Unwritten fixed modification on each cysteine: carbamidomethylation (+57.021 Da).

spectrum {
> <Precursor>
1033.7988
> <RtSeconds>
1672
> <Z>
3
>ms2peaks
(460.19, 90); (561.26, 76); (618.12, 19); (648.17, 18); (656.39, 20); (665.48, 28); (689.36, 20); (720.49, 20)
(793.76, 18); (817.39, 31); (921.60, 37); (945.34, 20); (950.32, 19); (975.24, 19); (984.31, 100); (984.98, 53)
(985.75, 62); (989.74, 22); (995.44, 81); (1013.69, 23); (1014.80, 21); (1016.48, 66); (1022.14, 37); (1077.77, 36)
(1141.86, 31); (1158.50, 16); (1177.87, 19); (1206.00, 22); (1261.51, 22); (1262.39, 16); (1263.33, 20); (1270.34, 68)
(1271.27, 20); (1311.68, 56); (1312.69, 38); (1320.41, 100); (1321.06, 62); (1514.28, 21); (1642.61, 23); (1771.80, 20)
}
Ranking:
1. S[+79.9663]PPQQQQQQQQQQQQQQQQQTPGMR | 99%
Chemical formula: C120H196N45O48PS
Monoisotopic mass: 3098.3738 Da
Mass error: +0.3 ppm
From protein: Rho GTPase-activating protein 17 (Arhgap17, Q3UIA2)
Neutral mass: 3098.375 Da
Termini: one end was not made by the enzyme
Peak assignments: 984.31 = b8-H2O | 460.19 = y4 | 561.26 = y5 | 1270.34 = b20(2+) | 1321.06 = b21(2+) | 985.75 = y16(2+) | 1311.68 = b21-H2O(2+) | 921.60 = y15(2+) | 1077.77 = b17(2+) | 817.39 = y7 | 1141.86 = b18(2+) | 665.48 = y11(2+) | 1642.61 = b13 | 1013.69 = b16(2+) | 1261.51 = b20-H2O(2+) or b20-NH3(2+) | 1206.00 = b19(2+) | 945.34 = y8 | 689.36 = y6 | 720.49 = y12-H2O(2+) | 950.32 = b15(2+) | 1177.87 = y19(2+) | 618.12 = b5 | 648.17 = b6-H3PO4 | 793.76 = y13(2+)

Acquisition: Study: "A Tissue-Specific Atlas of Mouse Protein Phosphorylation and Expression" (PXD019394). The sample originates from Mus musculus. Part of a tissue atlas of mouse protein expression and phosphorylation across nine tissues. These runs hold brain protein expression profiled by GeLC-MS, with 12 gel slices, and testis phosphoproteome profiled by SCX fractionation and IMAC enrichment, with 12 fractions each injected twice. Sample details: run type: fraction series; material: testis; extract: phosphopeptides, SCX-IMAC enrichment; fraction: 4. enzyme=trypsin. Setup: LTQ Orbitrap, CID. Fragment tolerance: 0.5 m/z.